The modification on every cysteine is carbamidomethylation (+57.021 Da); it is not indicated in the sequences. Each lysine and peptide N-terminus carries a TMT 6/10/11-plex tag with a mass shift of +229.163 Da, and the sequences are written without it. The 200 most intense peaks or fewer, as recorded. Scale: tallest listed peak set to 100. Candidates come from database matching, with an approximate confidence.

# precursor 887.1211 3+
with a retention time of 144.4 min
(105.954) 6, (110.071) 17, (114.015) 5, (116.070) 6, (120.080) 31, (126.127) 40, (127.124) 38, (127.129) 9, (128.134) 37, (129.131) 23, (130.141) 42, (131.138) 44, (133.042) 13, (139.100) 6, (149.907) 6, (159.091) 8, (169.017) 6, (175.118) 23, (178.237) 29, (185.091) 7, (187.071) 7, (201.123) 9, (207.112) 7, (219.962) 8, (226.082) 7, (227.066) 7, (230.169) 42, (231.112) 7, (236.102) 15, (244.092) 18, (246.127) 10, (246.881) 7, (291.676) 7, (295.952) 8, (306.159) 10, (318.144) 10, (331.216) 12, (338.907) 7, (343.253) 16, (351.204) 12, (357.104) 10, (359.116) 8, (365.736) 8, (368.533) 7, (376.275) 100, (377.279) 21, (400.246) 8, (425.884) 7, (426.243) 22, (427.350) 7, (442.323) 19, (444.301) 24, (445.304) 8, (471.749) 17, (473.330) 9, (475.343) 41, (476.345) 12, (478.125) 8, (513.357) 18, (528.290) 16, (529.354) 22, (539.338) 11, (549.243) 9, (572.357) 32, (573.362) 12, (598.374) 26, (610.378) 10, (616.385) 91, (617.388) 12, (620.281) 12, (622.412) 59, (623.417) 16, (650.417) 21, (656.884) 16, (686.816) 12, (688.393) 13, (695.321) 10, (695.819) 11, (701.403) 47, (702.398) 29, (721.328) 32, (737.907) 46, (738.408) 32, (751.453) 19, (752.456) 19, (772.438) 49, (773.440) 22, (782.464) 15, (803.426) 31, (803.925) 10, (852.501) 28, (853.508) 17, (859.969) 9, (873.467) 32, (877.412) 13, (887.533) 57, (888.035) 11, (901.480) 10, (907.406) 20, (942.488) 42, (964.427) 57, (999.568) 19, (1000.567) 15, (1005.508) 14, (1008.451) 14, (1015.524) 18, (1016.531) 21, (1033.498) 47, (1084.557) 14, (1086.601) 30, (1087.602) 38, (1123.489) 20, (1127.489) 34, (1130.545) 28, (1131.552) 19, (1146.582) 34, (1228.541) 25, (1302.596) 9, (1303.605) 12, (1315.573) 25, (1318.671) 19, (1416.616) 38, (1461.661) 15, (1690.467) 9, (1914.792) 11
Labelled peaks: y1 +K (376.275), y2 +V (475.343), y3 +F (622.412), y4 +E (751.453), y5 +T (852.501), y6 +F (999.568), y7 +S (1086.601), b1 +T (331.216), b2 +I (444.301), b3 +Q (572.357), b4 +E (701.403), b5 +A (772.438), b7 +DQ (1015.524), b8 +D (1130.545), b10 +GD (1302.596), int DQD (359.116), imm. F (120.080), cleaved tag (230.169), reporter ion (126.127), reporter ion (127.124), reporter ion (127.129), reporter ion (128.134), reporter ion (129.131), reporter ion (130.141), reporter ion (131.138), y1 isotope (377.279), b2 isotope (445.304), y2 isotope (476.345), b3 isotope (573.362), y3 isotope (623.417), b5 isotope (773.440), y5 isotope (853.508), y6 isotope (1000.567), b7 isotope (1016.531), y7 isotope (1087.602), b8 isotope (1131.552), b10 isotope (1303.605)
First choice: TIQEADQDGDSAISFTEFVK
P(correct): 99%
Formula: C111[13C]8H185N25[15N]2O41; Mass error: -0.6 ppm; Backbone bonds with an ion: 15 of 19; Protein: EF-hand domain-containing protein (CHP1, A0ABI7Y289); Protein positions: 305-324; Organism: Felis catus; Stretches of unproven order: D6-Q7, G9-D10, S11-I13
Another precursor seems to contribute: LVSSPCCIVTSTYGWTANMER [z=3] - y1 (175.118), b2 (442.323), b3 (529.354), y4 (549.243), b4 (616.385), y5 (620.281), y6 (721.328), b6 (873.467), y7 (907.406), y8 (964.427), b7 (1033.498), y9 (1127.489), b8 (1146.582), y10 (1228.541), y11 (1315.573), y12 (1416.616)

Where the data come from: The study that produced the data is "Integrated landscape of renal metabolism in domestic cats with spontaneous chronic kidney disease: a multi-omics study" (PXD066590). organism=Felis catus. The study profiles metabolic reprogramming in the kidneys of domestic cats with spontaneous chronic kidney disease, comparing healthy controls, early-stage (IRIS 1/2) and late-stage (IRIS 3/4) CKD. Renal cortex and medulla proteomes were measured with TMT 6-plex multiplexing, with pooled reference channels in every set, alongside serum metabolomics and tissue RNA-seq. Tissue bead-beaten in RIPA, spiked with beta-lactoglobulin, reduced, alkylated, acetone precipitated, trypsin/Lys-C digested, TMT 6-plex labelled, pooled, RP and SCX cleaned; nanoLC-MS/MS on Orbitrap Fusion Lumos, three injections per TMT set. Digestion protease: trypsin. These spectra were measured on Orbitrap Fusion Lumos.